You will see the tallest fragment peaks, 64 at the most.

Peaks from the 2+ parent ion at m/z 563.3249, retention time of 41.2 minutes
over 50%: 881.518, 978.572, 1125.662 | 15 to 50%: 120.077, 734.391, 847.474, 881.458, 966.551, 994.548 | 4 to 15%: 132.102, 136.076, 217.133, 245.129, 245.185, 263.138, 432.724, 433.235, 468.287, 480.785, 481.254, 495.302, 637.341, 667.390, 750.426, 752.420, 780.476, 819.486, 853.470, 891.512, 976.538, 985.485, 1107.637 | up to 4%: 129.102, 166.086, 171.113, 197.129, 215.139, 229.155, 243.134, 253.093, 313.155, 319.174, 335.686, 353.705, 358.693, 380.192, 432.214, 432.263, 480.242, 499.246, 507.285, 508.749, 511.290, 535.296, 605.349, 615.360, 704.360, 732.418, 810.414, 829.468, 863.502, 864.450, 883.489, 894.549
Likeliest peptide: FPTLRHEIL
How sure: 99%
Formula: C53H84N14O13
Mass error: +0.9 ppm
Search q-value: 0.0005
Measured neutral mass: 1124.635 Da
Fragment assignments: 132.102 -> y1 | 197.129 -> TL-H2O internal | 215.139 -> TL internal | 217.133 -> a2 | 243.134 -> EI internal | 245.129 -> b2 | 245.185 -> y2 | 380.192 -> HEI internal | 432.263 -> y7-H2O^2+ | 432.724 -> b7-NH3^2+ | 480.785 -> y8-H2O^2+ | 511.290 -> y4 | 605.349 -> PTLRH internal | 615.360 -> b5 | 667.390 -> y5 | 734.391 -> PTLRHE internal | 752.420 -> b6 | 780.476 -> y6 | 853.470 -> a7 | 863.502 -> y7-H2O | 881.458 -> b7 | 881.518 -> y7 | 966.551 -> a8 | 976.538 -> b8-H2O | 978.572 -> y8 | 994.548 -> b8

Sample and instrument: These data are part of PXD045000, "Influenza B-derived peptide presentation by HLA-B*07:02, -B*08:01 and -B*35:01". The sample analysed here came from Homo sapiens. Recorded for this sample: strain: C1R.B*07:02; material: B-lymphoblastoid cells; genotype: transfected with HLA-B*07:02; treatment: uninfected; extract: HLA class I peptides immunopurified with W6/32 antibody; fraction: pool 3. Was there a digestion step? No, the peptides were measured without protease treatment. MS/MS acquired on Q Exactive.